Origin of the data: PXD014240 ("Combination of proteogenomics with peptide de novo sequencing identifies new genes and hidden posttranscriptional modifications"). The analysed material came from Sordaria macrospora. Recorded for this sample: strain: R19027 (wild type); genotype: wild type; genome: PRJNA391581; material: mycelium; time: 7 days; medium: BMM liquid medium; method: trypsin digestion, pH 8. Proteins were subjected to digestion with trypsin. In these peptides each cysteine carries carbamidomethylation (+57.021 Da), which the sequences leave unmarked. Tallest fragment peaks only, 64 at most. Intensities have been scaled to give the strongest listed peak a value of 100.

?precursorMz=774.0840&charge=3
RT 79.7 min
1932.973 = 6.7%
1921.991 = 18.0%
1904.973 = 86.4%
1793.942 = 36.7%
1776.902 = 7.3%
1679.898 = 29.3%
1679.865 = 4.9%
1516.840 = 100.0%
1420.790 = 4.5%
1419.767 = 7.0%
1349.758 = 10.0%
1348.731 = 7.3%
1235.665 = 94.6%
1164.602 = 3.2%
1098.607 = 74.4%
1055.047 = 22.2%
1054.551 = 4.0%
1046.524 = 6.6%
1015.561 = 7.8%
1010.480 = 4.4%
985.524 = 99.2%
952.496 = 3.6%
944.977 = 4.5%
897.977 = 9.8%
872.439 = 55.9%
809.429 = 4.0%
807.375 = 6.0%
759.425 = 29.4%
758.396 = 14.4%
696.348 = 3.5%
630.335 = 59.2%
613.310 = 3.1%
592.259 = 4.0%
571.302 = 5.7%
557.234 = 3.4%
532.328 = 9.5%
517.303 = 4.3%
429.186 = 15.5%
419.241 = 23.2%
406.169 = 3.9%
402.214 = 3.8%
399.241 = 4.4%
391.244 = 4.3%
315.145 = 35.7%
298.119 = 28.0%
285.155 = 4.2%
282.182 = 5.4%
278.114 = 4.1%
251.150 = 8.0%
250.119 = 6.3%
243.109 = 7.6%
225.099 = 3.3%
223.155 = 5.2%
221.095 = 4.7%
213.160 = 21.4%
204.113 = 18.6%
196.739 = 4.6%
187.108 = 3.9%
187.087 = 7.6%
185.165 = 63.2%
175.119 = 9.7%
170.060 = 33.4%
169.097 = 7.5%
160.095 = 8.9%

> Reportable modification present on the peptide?
No, none to report.

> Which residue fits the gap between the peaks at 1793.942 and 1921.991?
With a residue mass of 128.059, glutamine (Q) matches the gap of 128.049.

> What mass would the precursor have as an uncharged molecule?
The neutral mass is 2319.230 Da, from (m/z − 1.00728) × 3.

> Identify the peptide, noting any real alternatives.
LVWQNYPALHILNQPNPFR
Posterior probability: 99%

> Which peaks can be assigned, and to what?
169.097 [internal-PA]; 175.119 [y1]; 185.165 [a2]; 213.160 [b2]; 223.155 [internal-LH-CO]; 243.109 [internal-QN]; 250.119 [internal-NY-CO]; 251.150 [internal-LH]; 278.114 [internal-NY]; 282.182 [internal-PAL]; 315.145 [internal-WQ]; 399.241 [b3]; 402.214 [y3-NH3]; 406.169 [internal-QNY]; 419.241 [y3]; 429.186 [internal-WQN]; 532.328 [internal-PALHI]; 613.310 [y5-NH3]; 630.335 [y5]; 758.396 [y6]; 872.439 [y7]; 985.524 [y8]; 1054.551 [y17^2]; 1098.607 [y9]; 1235.665 [y10]; 1419.767 [y12]; 1516.840 [y13]; 1679.898 [y14]; 1776.902 [y15-NH3]; 1793.942 [y15]; 1904.973 [y16-NH3]; 1921.991 [y16]

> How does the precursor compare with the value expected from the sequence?
The theoretical m/z is 774.0832, which gives an error of +1.1 ppm.